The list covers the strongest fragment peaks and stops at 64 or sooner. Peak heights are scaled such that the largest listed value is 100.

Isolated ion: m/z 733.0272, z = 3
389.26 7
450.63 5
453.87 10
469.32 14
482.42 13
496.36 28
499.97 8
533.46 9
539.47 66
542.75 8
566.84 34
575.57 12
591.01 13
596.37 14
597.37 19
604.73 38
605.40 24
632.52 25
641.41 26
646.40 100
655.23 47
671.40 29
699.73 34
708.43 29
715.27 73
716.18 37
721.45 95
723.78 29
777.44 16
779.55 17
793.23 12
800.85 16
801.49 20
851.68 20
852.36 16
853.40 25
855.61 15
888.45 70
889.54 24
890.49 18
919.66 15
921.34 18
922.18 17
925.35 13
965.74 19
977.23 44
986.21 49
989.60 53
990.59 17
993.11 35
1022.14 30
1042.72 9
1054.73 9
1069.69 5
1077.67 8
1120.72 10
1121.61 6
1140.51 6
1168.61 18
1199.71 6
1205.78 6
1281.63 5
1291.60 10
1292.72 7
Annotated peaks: b6 2+ = 389.26, b7 2+ = 453.87, b8 2+ = 482.42, y4 = 496.36, b9 2+ = 539.47, y5 = 597.37, b10 2+ = 604.73, y11 2+ = 646.40, b11 2+ = 655.23, y6-NH3 = 708.43, b6 = 777.44, y13 2+ = 779.55, b13 2+ = 800.85, b14 2+ = 851.68, y14 2+ = 853.40, y7 = 888.45, y7 isotope = 889.54, y15 2+ = 921.34, b16 2+ = 965.74, y16 2+ = 986.21, y8 = 989.60, y8 isotope = 990.59, b17 2+ = 1022.14, y17 2+ = 1042.72, b9 = 1077.67, y9 = 1120.72, y9 isotope = 1121.61, y11 = 1291.60, y11 isotope = 1292.72
Top hit: LLEHFHEGNMTYQTPMIK(+8)
Conf.: 50%
Also possible: LLEHFHEGNMTYQTPMLK(+8) [50%]
The sequence fits with Ile and with Leu.

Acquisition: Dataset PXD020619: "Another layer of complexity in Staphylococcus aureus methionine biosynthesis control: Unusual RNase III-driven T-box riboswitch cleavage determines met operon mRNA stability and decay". Species: Staphylococcus aureus subsp. aureus str. Newman. Experimental condition: strain: Newman; material: cells; medium: chemically defined medium without methionine; treatment: methionine addition after methionine deprivation; dose: 10 mM methionine. The proteins were cleaved with trypsin. Fragment tolerance: 0.5 m/z.